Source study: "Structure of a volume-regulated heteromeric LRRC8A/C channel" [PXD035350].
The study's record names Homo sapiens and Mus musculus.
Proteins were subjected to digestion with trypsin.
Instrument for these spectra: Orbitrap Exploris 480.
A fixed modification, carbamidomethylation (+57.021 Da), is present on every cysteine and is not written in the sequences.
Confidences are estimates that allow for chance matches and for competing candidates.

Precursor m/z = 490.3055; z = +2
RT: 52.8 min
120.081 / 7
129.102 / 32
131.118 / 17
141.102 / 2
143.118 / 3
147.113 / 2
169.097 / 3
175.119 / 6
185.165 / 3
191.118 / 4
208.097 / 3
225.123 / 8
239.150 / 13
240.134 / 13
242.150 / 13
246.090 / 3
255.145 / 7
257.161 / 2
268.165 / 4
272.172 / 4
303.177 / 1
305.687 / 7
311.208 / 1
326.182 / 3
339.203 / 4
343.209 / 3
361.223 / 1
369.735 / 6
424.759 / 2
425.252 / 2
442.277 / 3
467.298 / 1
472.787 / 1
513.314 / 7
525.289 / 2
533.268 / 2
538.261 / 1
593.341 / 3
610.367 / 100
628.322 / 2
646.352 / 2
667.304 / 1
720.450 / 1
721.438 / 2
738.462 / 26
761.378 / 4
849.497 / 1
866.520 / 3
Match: LQPKQPLR
Certainty: 0.90
Molecular formula: C44H78N14O11
Theoretical neutral mass: 978.5974 Da
Share of listed intensity explained: 24%
Bonds covered: 5 of 7
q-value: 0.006
Precursor neutral mass: 978.596 Da
Annotated peaks: 738.46: y6+, 242.15: b2+, 225.12: b2-NH3+, 513.31: y4+, 369.74: y6++, 175.12: y1+, 339.20: b3+, 866.52: y7+, 257.16: y4++, 425.25: y7-NH3++, 721.44: y6-NH3+, 467.30: b4+, 361.22: y6-NH3++, 311.21: a3+, 849.50: y7-NH3+